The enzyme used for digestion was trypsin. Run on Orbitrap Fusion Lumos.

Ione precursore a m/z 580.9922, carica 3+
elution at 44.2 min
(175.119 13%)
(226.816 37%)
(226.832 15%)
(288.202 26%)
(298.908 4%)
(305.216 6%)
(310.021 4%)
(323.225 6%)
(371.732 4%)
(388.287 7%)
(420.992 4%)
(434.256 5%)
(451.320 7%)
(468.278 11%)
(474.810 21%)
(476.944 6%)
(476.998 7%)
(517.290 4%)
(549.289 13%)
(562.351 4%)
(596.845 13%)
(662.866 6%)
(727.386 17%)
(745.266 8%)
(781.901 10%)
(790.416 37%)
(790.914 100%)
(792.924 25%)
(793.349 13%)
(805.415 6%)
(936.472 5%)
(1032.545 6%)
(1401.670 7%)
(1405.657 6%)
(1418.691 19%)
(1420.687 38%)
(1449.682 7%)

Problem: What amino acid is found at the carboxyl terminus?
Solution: Arginine, R.

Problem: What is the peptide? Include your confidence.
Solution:
#1 [+304.2071]-EDEDVK[+304.2071]EIR	very high, 99%

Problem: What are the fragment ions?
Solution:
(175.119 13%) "y1"
(226.816 37%) "unassigned"
(226.832 15%) "unassigned"
(288.202 26%) "y2"
(298.908 4%) "unassigned"
(305.216 6%) "cleaved tag"
(310.021 4%) "unassigned"
(323.225 6%) "unassigned"
(371.732 4%) "unassigned"
(388.287 7%) "unassigned"
(420.992 4%) "unassigned"
(434.256 5%) "b1"
(451.320 7%) "unassigned"
(468.278 11%) "unassigned"
(474.810 21%) "y5^2+"
(476.944 6%) "unassigned"
(476.998 7%) "unassigned"
(517.290 4%) "unassigned"
(549.289 13%) "b2"
(562.351 4%) "unassigned"
(596.845 13%) "y7^2+"
(662.866 6%) "b6^2+"
(727.386 17%) "b7^2+"
(745.266 8%) "unassigned"
(781.901 10%) "unassigned"
(790.416 37%) "unassigned"
(790.914 100%) "unassigned"
(792.924 25%) "unassigned"
(793.349 13%) "b4"
(805.415 6%) "unassigned"
(936.472 5%) "unassigned"
(1032.545 6%) "unassigned"
(1401.670 7%) "unassigned"
(1405.657 6%) "unassigned"
(1418.691 19%) "unassigned"
(1420.687 38%) "unassigned"
(1449.682 7%) "unassigned"

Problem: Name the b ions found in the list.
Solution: b1, b2, b4, b6 and b7.

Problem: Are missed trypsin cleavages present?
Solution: Missed cleavage count: 1; located after K6.